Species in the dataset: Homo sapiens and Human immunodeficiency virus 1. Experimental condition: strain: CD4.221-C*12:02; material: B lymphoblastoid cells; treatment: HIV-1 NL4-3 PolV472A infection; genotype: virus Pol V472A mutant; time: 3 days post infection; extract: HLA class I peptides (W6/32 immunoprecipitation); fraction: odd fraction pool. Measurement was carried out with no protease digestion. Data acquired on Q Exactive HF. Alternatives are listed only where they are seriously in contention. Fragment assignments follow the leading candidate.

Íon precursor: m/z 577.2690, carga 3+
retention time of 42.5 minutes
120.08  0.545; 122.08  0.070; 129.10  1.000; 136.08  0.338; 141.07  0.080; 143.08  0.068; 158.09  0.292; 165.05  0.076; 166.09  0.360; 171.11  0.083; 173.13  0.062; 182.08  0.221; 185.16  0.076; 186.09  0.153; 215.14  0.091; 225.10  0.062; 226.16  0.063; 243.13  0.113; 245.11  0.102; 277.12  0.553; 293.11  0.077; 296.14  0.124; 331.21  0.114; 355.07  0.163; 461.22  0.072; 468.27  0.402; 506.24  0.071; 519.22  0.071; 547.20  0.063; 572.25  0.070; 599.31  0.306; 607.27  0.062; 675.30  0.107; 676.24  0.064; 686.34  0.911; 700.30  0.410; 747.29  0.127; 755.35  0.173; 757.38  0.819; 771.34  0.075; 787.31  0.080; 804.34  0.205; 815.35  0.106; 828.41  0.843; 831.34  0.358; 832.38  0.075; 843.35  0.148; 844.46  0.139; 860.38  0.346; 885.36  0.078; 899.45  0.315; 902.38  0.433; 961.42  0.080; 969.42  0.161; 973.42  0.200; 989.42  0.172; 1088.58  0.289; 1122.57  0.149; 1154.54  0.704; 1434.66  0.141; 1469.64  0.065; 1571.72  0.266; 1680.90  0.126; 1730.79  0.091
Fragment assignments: 331.21 is y3, 468.27 is y4, 599.31 is y5, 686.34 is y6, 757.38 is y7, 828.41 is y8, 899.45 is y9, 1434.66 is y13, 1571.72 is y14, 296.14 is b3, 572.25 is b5, 700.30 is b6, 831.34 is b7, 902.38 is b8, 973.42 is b9, 141.07 is b2-H2O, 885.36 is b8-NH3, 143.08 is int AA, 225.10 is int SH, 277.12 is int FE, 120.08 is immonium F
Hits:
#1 ASHFEQMAAASMHRVG - 0.99
Mods: none
Elemental formula: C72H112N24O22S2
Monoisotopic mass: 1728.7824 Da
Precursor error: +1.6 ppm
Bond coverage: 11 of 15
Measured neutral mass: 1728.785 Da
Order not fixed by the main ion series: A1-S2, F4-E5, R14-G16